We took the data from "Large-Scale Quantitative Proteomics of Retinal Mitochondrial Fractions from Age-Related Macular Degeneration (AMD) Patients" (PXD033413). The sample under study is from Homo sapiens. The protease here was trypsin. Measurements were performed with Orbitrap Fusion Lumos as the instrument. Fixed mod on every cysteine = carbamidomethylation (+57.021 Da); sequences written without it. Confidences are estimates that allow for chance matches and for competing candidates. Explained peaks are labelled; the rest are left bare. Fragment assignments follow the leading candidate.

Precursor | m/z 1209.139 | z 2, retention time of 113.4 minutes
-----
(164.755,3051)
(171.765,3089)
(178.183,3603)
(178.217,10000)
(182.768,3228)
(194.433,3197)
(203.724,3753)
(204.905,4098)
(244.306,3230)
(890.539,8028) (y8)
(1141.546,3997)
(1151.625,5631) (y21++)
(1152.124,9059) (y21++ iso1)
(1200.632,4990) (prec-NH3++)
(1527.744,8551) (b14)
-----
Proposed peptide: DRPFMGGQKPNLADLAVYGVLR
Match confidence: 60%
Other candidates: none in contention
Observed mass: 2416.263 Da